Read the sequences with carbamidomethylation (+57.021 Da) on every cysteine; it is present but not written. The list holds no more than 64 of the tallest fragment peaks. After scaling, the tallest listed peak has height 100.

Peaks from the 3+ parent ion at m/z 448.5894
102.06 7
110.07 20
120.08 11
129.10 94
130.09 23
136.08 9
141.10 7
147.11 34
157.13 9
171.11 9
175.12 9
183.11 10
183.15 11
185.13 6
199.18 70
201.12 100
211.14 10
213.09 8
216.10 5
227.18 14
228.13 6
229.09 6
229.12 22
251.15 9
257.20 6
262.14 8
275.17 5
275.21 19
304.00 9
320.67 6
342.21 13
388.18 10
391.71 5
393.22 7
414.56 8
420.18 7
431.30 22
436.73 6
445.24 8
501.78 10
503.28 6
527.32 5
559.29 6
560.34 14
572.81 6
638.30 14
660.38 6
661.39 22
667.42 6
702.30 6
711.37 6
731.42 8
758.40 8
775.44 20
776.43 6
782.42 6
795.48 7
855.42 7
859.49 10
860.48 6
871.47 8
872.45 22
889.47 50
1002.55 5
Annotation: 147.11 y1 +K, 275.21 y2 +K, 431.30 y4 +GV, 560.34 y5 +E, 661.39 y6 +T, 775.44 y7 +N, 889.47 y8 +N, 445.24 y8++, 1002.55 y9 +I, 501.78 y9++, 559.29 y10++ +D, 227.18 b2 +LL, 342.21 b3 +D, 129.10 y1-H2O, 130.09 y1-NH3, 257.20 y2-H2O, 758.40 y7-NH3, 871.47 y8-H2O, 872.45 y8-NH3, 436.73 y8-NH3++, 199.18 a2, 201.12 int LD-CO, 216.10 int NT, 228.13 int IN, 229.09 int NN, 229.12 int LD, 102.06 Imm-E
Suggested sequence: LLDINNTEGVKK (confident)
Molecular formula: C58H102N16O20; Error: +0.6 ppm; Intensity explained: 68%; Bonds covered: 9 of 11; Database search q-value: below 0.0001; Order not shown by the fragments: G9-V10

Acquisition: Sample origin: Helicobacter cinaedi CCUG 18818 = ATCC BAA-847. Conditions of this sample: strain: ATCC BAA-847. The proteins had been digested by trypsin. Spectra were acquired on Q Exactive HF.